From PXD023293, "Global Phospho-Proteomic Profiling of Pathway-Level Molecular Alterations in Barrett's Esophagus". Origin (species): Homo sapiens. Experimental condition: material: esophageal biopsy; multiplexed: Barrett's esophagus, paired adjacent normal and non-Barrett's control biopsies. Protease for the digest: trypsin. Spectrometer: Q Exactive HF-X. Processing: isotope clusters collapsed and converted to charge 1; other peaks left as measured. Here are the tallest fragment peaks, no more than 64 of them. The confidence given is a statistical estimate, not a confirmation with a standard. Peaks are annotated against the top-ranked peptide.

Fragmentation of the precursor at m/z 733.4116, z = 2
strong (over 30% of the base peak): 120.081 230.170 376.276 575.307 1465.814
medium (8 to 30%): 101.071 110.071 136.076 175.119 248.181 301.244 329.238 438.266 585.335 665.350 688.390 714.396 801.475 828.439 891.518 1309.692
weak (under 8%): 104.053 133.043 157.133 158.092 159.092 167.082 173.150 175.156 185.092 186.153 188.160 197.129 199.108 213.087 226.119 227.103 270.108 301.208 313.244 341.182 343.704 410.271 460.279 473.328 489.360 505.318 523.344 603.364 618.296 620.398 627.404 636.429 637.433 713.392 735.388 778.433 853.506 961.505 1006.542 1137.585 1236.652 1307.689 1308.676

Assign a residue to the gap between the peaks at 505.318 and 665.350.
With a residue mass of 160.031, cysteine (C) with carbamidomethylation matches the gap of 160.032.

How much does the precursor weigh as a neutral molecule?
1464.809 Da, from (m/z − 1.00728) × 2.

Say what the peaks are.
y1 +K[TMT6plex] 376.276
y2 +E 505.318
y3 +C[Carbamidomethyl] 665.350
y4 +I 778.433
y5 +L 891.518
y6 +D 1006.542
y7 +M 1137.585
b1 +[TMT6plex]-V 329.238
b2 +M 460.279
b3 +D 575.307
b4 +L 688.390
b5 +I 801.475
b6 +C[Carbamidomethyl] 961.505
a1 301.244
prec 1465.814
immonium M 104.053
immonium C(cam) 133.043
whole tag 230.170

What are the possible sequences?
{"[TMT6plex]-VMDLIC[Carbamidomethyl]EK[TMT6plex]": "secure"}

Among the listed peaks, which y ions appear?
y1, y2, y3, y4, y5, y6 and y7.